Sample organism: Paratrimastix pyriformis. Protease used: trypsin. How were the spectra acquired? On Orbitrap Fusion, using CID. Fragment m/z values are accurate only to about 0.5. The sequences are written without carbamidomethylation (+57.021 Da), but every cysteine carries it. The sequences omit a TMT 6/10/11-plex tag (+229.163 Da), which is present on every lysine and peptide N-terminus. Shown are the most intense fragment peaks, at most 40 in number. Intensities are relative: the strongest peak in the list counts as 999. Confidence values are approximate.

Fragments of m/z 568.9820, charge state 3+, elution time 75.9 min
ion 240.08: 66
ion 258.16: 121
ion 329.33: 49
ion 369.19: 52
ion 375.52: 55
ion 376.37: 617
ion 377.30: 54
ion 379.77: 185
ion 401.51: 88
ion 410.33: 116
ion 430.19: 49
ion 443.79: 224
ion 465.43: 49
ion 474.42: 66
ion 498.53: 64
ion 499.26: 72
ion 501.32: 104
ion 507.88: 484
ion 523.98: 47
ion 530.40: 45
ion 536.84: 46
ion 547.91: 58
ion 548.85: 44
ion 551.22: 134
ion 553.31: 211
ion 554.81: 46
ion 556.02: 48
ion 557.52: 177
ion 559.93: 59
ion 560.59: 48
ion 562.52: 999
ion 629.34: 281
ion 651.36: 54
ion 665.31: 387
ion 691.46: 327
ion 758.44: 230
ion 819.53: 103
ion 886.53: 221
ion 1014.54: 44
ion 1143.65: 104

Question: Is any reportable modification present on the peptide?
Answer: No, none to report.

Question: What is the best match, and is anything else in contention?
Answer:
  VTAQEQQEWK: 0.99

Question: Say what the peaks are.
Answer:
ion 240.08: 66 none
ion 258.16: 121 none
ion 329.33: 49 b_1
ion 369.19: 52 none
ion 375.52: 55 none
ion 376.37: 617 y_1
ion 377.30: 54 y_1 iso1
ion 379.77: 185 b_5++
ion 401.51: 88 none
ion 410.33: 116 y_4++
ion 430.19: 49 none
ion 443.79: 224 b_6++
ion 465.43: 49 y_5-H2O++
ion 474.42: 66 y_5++
ion 498.53: 64 none
ion 499.26: 72 none
ion 501.32: 104 b_3
ion 507.88: 484 b_7++
ion 523.98: 47 none
ion 530.40: 45 none
ion 536.84: 46 none
ion 547.91: 58 none
ion 548.85: 44 none
ion 551.22: 134 none
ion 553.31: 211 none
ion 554.81: 46 none
ion 556.02: 48 none
ion 557.52: 177 none
ion 559.93: 59 none
ion 560.59: 48 none
ion 562.52: 999 y_2
ion 629.34: 281 b_4 or y_8-H2O++
ion 651.36: 54 none
ion 665.31: 387 b_9++
ion 691.46: 327 y_3
ion 758.44: 230 b_5
ion 819.53: 103 y_4
ion 886.53: 221 b_6
ion 1014.54: 44 b_7
ion 1143.65: 104 b_8

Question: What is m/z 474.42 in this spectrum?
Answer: The signal at m/z 474.42 corresponds to y_5++, namely the last 5 residues (QQEWK), charge 2+.

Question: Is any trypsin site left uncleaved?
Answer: It has none.

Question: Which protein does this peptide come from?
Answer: SNW/SKI-interacting protein A (PAPYR_106, A0ABQ8UUV9), residues 181 to 190.

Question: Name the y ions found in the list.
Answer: y1, y2, y3, y4 and y5.